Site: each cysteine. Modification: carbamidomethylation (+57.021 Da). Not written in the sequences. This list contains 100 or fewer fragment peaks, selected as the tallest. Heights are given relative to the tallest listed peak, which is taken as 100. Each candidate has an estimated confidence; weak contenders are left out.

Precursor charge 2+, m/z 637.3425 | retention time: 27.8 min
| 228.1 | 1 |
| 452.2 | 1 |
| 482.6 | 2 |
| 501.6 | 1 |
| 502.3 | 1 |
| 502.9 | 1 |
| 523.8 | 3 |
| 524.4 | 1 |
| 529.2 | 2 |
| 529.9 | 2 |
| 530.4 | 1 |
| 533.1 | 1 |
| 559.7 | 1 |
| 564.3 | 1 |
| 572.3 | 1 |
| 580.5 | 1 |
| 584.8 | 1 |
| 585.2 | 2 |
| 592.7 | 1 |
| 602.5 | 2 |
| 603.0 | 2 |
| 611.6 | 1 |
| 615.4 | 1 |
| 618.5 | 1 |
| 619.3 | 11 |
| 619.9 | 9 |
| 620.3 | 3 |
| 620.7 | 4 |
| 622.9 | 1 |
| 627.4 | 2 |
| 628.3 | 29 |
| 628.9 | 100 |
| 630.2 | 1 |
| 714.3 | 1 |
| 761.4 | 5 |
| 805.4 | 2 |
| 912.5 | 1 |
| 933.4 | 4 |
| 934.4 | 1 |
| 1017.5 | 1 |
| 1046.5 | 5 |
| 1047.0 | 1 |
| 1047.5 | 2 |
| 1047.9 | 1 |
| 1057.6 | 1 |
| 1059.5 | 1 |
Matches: {"QVIGDNGLDSKK": "high, 99%"}
Formula: C53H92N16O20
Precursor mass error: +2.4 ppm
Explained intensity: 22%
Backbone bonds with an ion: 4 of 11
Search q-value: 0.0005
Observed mass: 1272.670 Da
Residues whose order the peaks leave open: Q1-V2, G4-D5, G7-K12
Peak identities: {"523.8": "y10^2+", "627.4": "b6", "628.3": "prec-H2O^2+", "761.4": "y7", "933.4": "y9", "934.4": "y9 isotope", "1046.5": "y10"}

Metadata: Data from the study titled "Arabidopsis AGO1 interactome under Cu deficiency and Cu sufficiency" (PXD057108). Sample species: Arabidopsis thaliana. Conditions of this sample: strain: Col-0; material: seedlings; time: 12 days growth; extract: Strep-Tactin affinity purification of TST-AGO1 complexes. For digestion, trypsin was used. The spectra come from Orbitrap Fusion, and fragmentation was by CID. Fragment tolerance: 0.5 m/z.